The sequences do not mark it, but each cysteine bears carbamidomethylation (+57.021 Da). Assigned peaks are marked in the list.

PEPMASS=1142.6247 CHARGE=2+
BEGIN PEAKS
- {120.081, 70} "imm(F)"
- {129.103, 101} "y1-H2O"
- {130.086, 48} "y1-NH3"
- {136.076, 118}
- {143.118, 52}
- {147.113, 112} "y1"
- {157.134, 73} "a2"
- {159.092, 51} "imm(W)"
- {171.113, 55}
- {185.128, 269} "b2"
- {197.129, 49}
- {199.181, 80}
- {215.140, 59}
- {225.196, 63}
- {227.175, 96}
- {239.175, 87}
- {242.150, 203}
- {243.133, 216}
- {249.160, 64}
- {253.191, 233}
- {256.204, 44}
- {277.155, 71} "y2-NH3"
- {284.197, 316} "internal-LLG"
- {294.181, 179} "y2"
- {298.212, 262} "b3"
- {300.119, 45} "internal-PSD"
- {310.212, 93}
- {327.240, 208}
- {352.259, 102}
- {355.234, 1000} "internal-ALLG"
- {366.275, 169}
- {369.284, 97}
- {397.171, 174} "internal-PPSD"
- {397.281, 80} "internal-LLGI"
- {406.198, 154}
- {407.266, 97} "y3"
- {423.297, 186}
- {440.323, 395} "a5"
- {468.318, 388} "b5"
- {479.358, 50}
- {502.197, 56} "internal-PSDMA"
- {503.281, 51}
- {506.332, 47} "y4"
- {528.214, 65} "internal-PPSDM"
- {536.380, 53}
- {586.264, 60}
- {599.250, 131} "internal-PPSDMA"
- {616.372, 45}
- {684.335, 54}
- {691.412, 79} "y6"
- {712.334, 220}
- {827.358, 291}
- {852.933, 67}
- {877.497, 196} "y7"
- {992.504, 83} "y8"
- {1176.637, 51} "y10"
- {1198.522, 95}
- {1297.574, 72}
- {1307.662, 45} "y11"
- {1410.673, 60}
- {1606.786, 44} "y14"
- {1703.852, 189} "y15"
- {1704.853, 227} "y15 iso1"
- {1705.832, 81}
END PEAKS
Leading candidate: IALLGIPPSDMAIDWGQVIFK
Assignment confidence: 98%
Molecular formula: C108H170N24O28S; Theoretical neutral mass: 2283.2337 Da; Precursor error: +0.5 ppm; Intensity explained: 58%; Cleavages seen: 14 of 20; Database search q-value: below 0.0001; Source protein: L-threonine 3-dehydrogenase (tdh, B4F134); Species: Proteus mirabilis; Residues whose order the peaks leave open: I1-A2, L4-G5, P8-D10, A12-I13, G16-Q17

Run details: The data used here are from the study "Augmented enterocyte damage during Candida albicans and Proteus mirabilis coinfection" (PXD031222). Organisms in this study: Candida albicans and Proteus mirabilis HI4320. Conditions of this sample: strain: HI4320; medium: KBM cell culture medium; treatment: none (unconditioned medium); time: 5 h. Proteolysis was carried out with trypsin. The data come from Q Exactive HF.